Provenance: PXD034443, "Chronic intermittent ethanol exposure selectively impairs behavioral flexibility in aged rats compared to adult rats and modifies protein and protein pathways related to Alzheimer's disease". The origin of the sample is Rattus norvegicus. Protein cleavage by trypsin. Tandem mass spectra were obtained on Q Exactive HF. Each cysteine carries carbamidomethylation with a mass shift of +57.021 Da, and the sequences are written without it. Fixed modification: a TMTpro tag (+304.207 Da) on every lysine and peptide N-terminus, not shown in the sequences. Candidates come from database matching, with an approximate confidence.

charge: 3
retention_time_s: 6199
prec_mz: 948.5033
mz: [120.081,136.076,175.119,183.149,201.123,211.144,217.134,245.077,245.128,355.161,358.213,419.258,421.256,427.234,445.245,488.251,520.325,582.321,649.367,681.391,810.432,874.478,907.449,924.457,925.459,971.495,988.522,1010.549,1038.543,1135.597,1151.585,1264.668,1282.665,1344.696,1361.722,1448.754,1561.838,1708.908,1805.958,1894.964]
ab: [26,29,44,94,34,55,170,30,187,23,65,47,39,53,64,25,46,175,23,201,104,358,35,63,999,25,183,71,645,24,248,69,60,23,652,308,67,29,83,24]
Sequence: NYVEDIPFLSPIYNPQEVFVR
Confidence in the match: confident
Also possible: none
Calculated monoisotopic mass: 2842.4866 Da; Mass error: +0.5 ppm; Source protein: Lysophosphatidic acid phosphatase type 6 (Acp6, F6Q1U6); Residues the ladder does not order: P15-Q16, F19-V20
Peak identities:
y1 175.12
y3 421.26
y4 520.33
y5 649.37
y7 874.48
y8 988.52
y9 1151.59
y10 1264.67
y11 1361.72
y12 1448.75
y13 1561.84
y14 1708.91
y15 1805.96
b1 419.26
b2 582.32
b3 681.39
b4 810.43
b5 925.46
b6 1038.54
b7 1135.60
b8 1282.67
y8-NH3 971.50
y11-NH3 1344.70
b5-H2O 907.45
a6 1010.55
internal IP-CO 183.15
internal LS 201.12
internal IP 211.14
internal PF-CO 217.13
internal ED 245.08
internal PF 245.13
internal PQE 355.16
internal IPF 358.21
internal PFLS 445.25
internal PIYN 488.25
immonium F 120.08
immonium Y 136.08